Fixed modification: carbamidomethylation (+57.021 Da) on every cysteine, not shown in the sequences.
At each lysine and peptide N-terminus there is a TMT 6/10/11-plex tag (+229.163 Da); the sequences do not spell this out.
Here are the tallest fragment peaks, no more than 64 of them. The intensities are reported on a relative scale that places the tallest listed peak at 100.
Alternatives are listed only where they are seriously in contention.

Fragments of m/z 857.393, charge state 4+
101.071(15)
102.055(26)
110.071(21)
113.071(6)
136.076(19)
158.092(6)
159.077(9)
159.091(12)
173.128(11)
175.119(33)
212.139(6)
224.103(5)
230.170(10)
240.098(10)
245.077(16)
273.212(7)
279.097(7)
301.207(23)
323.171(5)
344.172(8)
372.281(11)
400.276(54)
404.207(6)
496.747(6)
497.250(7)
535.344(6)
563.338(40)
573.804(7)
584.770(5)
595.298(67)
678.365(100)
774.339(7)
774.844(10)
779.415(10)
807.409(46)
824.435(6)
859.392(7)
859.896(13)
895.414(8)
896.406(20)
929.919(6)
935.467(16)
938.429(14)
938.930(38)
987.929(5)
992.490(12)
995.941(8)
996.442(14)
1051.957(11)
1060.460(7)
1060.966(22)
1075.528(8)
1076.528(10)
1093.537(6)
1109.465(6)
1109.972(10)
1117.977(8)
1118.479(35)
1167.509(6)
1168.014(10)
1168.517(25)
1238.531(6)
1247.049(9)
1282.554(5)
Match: AVYDEQGTVDEDSAGLHQDRDWDAYWR, 99%
Modifications: only the fixed ones | Formula: C146[13C]4H213N40[15N]O52 | Intensity explained: 79% | Backbone bonds with an ion: 18 of 26 | Protein's organism: Rattus norvegicus | Measured neutral mass: 3425.543 Da | Order not shown by the fragments: S13-A14, G15-L16, H17-Q18, D19-D21, W22-D23, A24-W26
Identified fragments: y1 = 175.12 | y4 = 595.30 | y6 = 896.41 | y9 = 1282.55 | y11++ = 774.34 | y13++ = 859.39 | y15++ = 938.43 | y16++ = 995.94 | y17++ = 1060.46 | y18++ = 1117.98 | y19++ = 1167.51 | b1 = 301.21 | b2 = 400.28 | b3 = 563.34 | b4 = 678.37 | b5 = 807.41 | b6 = 935.47 | b7 = 992.49 | b8 = 1093.54 | y1-NH3 = 158.09 | y2-NH3 = 344.17 | y15-NH3++ = 929.92 | y17-NH3++ = 1051.96 | y18-NH3++ = 1109.47 | b8-H2O = 1075.53 | a1 = 273.21 | a2 = 372.28 | a3 = 535.34 | a5 = 779.42 | int. GT = 159.08 | int. DE = 245.08 | int. YD = 279.10 | immonium Q = 101.07 | immonium E = 102.06 | immonium H = 110.07 | immonium Y = 136.08 | immonium W = 159.09 | tag ion = 230.17 | y11++ isotope = 774.84 | y13++ isotope = 859.90 | y16++ isotope = 996.44 | b8-H2O isotope = 1076.53 | y18-NH3++ isotope = 1109.97 | y19++ isotope = 1168.01 | y19++ 2nd isotope = 1168.52

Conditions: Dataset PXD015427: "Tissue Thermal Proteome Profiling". Derived from Rattus norvegicus. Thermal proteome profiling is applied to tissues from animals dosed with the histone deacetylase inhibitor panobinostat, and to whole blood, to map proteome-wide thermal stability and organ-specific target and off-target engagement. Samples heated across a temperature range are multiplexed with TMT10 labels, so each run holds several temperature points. Proteins were subjected to digestion with trypsin. The measurements used Q Exactive as the mass spectrometer and HCD for fragmentation.